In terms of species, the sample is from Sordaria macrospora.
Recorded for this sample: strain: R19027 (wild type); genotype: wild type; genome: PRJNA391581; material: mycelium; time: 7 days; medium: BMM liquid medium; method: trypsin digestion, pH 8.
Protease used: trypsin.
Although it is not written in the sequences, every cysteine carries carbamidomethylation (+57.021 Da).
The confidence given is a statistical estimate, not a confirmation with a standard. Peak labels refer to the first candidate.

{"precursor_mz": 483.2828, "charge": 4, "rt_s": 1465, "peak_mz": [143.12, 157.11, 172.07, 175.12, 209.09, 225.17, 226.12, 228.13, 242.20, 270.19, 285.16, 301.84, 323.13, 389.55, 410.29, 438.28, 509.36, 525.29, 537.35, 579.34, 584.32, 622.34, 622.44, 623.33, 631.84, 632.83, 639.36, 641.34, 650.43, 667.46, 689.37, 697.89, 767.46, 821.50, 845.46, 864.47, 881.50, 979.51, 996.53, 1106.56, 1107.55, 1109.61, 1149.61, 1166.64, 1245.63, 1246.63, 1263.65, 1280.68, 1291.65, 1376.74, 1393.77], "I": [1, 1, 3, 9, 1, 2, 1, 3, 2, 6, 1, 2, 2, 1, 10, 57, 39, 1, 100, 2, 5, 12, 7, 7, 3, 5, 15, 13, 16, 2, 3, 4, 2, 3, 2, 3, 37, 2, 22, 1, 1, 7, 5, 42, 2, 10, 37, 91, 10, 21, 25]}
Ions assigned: 175.12 [y1 +R], 639.36 [y5], 767.46 [y6 +K], 881.50 [y7 +N], 996.53 [y8 +D], 1109.61 [y9 +L], 1166.64 [y10 +G], 389.55 [y10(3+)], 1280.68 [y11 +N], 1393.77 [y12 +I], 270.19 [b2 +RI], 438.28 [b4 +PA], 537.35 [b5 +V], 650.43 [b6 +I], 821.50 [b8 +NG], 157.11 [y1-H2O], 525.29 [y4-NH3], 622.34 [y5-NH3], 864.47 [y7-NH3], 979.51 [y8-NH3], 1149.61 [y10-NH3], 1263.65 [y11-NH3], 631.84 [y11-H2O(2+)], 1376.74 [y12-NH3], 242.20 [a2], 410.29 [a4], 509.36 [a5], 622.44 [a6], 172.07 [int. NG], 228.13 [int. IN], 285.16 [int. ING]
Peptide call: RIPAVINGLDNKPPNRR, probability 99%
Modified residues: none
Formula: C83H144N30O23
Calculated monoisotopic mass: 1929.1021 Da
Precursor neutral mass: 1929.102 Da
Order not fixed by the main ion series: R1-I2, P3-A4, P13-R16